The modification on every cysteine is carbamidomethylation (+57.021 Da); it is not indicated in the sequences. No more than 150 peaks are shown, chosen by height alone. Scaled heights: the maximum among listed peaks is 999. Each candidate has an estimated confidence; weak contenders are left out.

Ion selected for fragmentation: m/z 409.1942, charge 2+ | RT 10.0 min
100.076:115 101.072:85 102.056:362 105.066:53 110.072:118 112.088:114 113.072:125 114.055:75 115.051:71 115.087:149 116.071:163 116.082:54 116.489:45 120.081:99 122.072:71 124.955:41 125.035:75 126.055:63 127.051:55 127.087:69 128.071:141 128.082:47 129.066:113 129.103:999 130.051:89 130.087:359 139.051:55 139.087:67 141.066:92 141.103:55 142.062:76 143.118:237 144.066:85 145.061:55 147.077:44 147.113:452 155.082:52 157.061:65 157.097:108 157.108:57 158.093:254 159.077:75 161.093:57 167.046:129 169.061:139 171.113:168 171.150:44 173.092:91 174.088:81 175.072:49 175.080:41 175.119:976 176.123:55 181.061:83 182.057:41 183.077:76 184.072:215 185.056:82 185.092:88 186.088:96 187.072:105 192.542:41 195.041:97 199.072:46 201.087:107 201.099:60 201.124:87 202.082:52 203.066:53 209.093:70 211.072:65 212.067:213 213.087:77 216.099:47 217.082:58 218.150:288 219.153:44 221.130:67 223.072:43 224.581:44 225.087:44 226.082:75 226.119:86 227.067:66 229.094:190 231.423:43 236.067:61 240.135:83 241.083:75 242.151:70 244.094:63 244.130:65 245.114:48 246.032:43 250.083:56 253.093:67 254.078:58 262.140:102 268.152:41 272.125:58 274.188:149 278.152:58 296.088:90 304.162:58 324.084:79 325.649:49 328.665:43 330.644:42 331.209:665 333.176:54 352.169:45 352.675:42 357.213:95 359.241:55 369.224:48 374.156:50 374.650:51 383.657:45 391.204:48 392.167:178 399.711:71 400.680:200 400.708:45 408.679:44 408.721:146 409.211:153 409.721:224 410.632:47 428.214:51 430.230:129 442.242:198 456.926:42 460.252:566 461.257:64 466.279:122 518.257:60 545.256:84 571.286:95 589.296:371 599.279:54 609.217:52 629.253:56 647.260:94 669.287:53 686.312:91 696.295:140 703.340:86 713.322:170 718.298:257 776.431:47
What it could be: {"NNEEGVR": "99%"}
Modifications: none
Share of listed intensity explained: 28%
Bond coverage: 6 of 6
Protein: Bm5370 (Bm5370, A0A0I9N7A8)
Taxon: Brugia malayi
Precursor neutral mass: 816.374 Da
Identified fragments: 102.056 [imm E]; 112.088 [imm R-NH3]; 157.108 [y1-H2O]; 158.093 [y1-NH3]; 175.119 [y1]; 176.123 [y1 iso1]; 201.099 [a2]; 212.067 [b2-NH3]; 229.094 [b2]; 274.188 [y2]; 331.209 [y3]; 352.169 [y6^2+]; 400.680 [prec-NH3^2+]; 442.242 [y4-H2O]; 460.252 [y4]; 461.257 [y4 iso1]; 571.286 [y5-H2O]; 589.296 [y5]; 686.312 [y6-NH3]; 703.340 [y6]

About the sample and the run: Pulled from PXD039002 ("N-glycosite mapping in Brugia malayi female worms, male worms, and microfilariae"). The sample is from Brugia malayi. Conditions of this sample: material: whole worms; time: adult male; treatment: PNGase F deglycosylation in 18O water; extract: total tryptic peptides (no enrichment). Protein cleavage by trypsin. These spectra were measured on Q Exactive.